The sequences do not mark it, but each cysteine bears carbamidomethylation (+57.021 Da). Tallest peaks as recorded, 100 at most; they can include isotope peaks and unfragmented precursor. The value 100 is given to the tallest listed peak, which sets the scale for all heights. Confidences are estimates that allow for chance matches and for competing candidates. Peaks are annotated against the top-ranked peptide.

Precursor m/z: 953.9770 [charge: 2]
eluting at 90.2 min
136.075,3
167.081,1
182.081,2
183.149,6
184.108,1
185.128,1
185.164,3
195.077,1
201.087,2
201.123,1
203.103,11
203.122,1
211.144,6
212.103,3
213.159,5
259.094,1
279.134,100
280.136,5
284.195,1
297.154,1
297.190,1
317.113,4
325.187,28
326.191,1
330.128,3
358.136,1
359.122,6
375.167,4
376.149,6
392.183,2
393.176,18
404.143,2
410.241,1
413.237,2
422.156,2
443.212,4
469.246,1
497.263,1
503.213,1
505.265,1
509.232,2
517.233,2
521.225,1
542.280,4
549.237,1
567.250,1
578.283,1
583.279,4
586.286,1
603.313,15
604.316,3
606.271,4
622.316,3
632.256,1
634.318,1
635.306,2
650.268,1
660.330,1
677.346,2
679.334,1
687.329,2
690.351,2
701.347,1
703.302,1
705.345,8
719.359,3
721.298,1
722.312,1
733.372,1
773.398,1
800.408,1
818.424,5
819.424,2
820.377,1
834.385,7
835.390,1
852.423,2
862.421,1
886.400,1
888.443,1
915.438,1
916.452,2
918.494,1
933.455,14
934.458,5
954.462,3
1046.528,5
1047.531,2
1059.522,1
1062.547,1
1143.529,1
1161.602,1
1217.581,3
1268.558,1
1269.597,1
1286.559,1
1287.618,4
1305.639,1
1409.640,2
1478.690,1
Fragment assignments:
136.075 → immonium Y
182.081 → y1
183.149 → int PI-CO
184.108 → int NP-CO
185.128 → int LA
185.164 → a2
201.087 → int AE
211.144 → int PI
212.103 → int NP
213.159 → b2
259.094 → int EE
279.134 → y2
280.136 → y2 M+1
284.195 → b3
325.187 → int PIN
326.191 → int PIN M+1
330.128 → int AEE
375.167 → y3-H2O
376.149 → y3-NH3
392.183 → int YLD
393.176 → y3
404.143 → int EEY-H2O
413.237 → b4
422.156 → int EEY
443.212 → int LAEE
505.265 → int YLDI
521.225 → int EYLD
542.280 → b5
586.286 → y5-NH3
603.313 → y5
604.316 → y5 M+1
677.346 → a6
687.329 → b6-H2O
690.351 → y6
705.345 → b6
800.408 → b7-H2O
818.424 → b7
819.424 → b7 M+1
915.438 → b8-H2O
933.455 → b8
934.458 → b8 M+1
1046.528 → b9
1047.531 → b9 M+1
1287.618 → b12-NH3
Suggested sequence: VLAEEYLDINGSPINPY (confidence 99%)
Modified residues: none; Molecular formula: C87H131N19O29; Calculated monoisotopic mass: 1905.9360 Da; Precursor mass error: +1.8 ppm; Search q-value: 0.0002; Taxon: Sordaria macrospora; Observed mass: 1905.939 Da; Cleavage: one end was not made by the enzyme

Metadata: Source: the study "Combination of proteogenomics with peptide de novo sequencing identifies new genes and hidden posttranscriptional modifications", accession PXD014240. Sample from Sordaria macrospora. Experimental condition: strain: R19027 (wild type); genotype: wild type; genome: PRJNA391581; material: mycelium; time: 7 days; medium: BMM liquid medium; method: trypsin digestion, pH 8. For digestion, trypsin was used.